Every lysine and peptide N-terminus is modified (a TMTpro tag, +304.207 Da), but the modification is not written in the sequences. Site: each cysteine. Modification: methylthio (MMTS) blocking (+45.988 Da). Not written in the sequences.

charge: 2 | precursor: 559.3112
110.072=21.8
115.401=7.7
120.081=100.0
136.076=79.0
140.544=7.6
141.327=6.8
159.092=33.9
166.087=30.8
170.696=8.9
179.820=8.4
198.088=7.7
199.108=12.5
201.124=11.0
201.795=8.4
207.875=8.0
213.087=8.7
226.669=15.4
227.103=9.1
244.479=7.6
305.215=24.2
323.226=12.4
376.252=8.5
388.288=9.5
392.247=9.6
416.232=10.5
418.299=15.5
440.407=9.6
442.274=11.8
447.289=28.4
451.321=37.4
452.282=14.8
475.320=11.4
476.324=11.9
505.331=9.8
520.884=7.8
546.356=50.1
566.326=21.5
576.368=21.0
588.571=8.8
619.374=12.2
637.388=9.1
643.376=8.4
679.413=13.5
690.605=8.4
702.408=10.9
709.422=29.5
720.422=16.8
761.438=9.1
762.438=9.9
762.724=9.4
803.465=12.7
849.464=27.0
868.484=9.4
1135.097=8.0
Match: AAVYVGSF
Chance of being right: 95%
Modifications: only the fixed ones
Formula: C47[13C]7H81N9[15N]2O14
Calculated mass: 1116.6140 Da
Precursor error: -5.5 ppm
Share of listed intensity explained: 38%
Cleavages seen: 5 of 7
Protein: Cleavage and polyadenylation specificity factor subunit 7 (CPSF7, Q8N684)
Residues: 82-89
Organism: Homo sapiens
Observed mass: 1116.608 Da
Specificity: one end was not made by the enzyme
Order not shown by the fragments: V5-S7
What each peak is: y1 (166.087), b1 (376.252), b2 (447.289), b3 (546.356), b4 (709.422), immonium F (120.081), immonium Y (136.076), cleaved tag (305.215)

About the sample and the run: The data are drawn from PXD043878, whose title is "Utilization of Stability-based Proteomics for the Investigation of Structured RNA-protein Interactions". The sample was obtained from Homo sapiens. Sample details: strain: LNCaP; material: nuclear lysate. Cleaved with trypsin. Instrument: Orbitrap Exploris 480; fragmentation: HCD.